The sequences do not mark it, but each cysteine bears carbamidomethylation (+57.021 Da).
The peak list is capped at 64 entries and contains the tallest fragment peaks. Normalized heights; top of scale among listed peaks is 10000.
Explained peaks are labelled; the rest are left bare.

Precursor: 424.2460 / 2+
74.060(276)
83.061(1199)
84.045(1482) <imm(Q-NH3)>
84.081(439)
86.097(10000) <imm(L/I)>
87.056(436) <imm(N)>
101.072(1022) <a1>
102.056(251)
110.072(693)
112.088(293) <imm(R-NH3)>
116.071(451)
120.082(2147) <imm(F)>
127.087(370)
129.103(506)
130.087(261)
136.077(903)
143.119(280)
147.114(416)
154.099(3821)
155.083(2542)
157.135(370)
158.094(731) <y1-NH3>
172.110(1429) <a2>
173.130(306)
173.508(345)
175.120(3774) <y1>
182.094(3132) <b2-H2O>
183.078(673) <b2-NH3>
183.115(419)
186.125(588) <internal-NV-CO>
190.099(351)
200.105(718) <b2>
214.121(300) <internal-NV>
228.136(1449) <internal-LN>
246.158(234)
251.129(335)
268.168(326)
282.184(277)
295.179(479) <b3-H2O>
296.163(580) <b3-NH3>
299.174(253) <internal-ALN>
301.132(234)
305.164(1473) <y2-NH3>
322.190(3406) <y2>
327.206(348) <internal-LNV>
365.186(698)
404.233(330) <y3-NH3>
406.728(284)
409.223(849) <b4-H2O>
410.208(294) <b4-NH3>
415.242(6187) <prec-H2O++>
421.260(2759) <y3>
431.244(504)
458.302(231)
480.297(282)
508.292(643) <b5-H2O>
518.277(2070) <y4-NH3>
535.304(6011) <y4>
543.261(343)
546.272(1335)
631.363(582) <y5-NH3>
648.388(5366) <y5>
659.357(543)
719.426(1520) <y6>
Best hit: QALNVFR
Confidence: 0.99
Formula: C38H62N12O10; Explained intensity: 76%; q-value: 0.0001; Protein's organism: Saccharomyces cerevisiae

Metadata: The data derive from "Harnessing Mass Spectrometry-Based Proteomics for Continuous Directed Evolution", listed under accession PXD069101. The specimen is from Saccharomyces cerevisiae. Protease: trypsin. Ion dissociation was performed by HCD.